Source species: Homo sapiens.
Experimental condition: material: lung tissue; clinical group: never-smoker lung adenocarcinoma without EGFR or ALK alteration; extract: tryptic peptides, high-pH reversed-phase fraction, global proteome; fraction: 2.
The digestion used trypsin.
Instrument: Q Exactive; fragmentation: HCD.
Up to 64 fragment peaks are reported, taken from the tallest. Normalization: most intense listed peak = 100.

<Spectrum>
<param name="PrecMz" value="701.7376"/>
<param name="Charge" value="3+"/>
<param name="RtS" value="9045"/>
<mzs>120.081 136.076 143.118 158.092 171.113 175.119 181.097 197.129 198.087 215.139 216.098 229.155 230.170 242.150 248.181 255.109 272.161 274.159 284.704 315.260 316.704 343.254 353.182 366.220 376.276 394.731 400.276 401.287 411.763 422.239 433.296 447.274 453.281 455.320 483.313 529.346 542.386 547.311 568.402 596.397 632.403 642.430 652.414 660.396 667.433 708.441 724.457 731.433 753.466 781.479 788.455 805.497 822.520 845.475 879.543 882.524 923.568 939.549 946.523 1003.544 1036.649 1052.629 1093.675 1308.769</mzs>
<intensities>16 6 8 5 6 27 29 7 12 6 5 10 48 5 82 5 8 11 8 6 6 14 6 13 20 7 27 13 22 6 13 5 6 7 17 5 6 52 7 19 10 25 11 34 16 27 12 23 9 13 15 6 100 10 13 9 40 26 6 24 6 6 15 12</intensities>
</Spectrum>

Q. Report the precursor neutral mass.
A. Multiplying (m/z − 1.00728) by 3 gives a neutral mass of 2102.191 Da.

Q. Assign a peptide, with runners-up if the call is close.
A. (+229.16)-LGM(+15.99)IAGGTGITPM(+15.99)LQLIR, probable, 90%

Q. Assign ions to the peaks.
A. 158.092 y1-17, 175.119 y1, 198.087 GGT-18 internal, 216.098 GGT internal, 230.170 tag ion, 242.150 IAG internal, 272.161 TGI internal, 315.260 a1, 343.254 b1, 400.276 b2, 401.287 y3, 483.313 b3-64, 529.346 y4, 547.311 b3, 596.397 b4-64, 632.403 a4, 642.430 y5, 660.396 b4, 667.433 b5-64, 724.457 b6-64, 731.433 b5, 781.479 b7-64, 788.455 b6, 822.520 y7-64, 845.475 b7, 882.524 b8-64, 923.568 y8-64, 939.549 b9-64, 946.523 b8, 1003.544 b9, 1036.649 y9-64, 1052.629 b10-64, 1093.675 y10-64, 1308.769 y13-64